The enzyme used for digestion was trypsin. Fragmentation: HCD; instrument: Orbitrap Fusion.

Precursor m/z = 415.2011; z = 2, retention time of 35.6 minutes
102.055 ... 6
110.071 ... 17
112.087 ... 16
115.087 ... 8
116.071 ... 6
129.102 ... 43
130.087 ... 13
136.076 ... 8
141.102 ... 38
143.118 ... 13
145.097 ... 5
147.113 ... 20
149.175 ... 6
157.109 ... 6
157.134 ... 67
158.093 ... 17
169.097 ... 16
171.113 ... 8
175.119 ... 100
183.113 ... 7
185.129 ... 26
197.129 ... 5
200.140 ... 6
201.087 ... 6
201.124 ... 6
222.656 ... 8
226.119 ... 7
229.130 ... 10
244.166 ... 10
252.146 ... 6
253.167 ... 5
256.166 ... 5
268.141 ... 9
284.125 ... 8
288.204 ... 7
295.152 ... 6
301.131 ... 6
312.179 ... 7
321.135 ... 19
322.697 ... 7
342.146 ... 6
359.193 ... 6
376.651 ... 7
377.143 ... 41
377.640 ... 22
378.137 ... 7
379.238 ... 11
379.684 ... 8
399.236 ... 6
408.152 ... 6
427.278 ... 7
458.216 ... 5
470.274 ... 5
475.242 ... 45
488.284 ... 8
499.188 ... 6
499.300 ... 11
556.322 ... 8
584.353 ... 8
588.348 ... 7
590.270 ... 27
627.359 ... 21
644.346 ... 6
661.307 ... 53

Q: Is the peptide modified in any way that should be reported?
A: Nope.

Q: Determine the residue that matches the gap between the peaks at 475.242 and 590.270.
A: The difference is 115.028, which corresponds to aspartate (D), residue mass 115.027.

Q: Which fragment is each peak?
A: 175.119: y1; 661.307: y5; 475.242: y3; 141.102: a2; 590.270: y4; 158.093: y1-NH3; 110.071: imm H; 169.097: b2; 112.087: imm R-NH3; 284.125: internal PAD; 136.076: imm Y; 379.684: y6 2+; 312.179: y2; 295.152: y2-NH3; 157.109: y1-H2O; 458.216: y3-NH3

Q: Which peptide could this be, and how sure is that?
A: APADYHR (secure)

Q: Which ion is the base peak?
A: The peak at m/z 175.119 is y1: the last residue (R), charge 1+.

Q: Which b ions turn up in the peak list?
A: b2.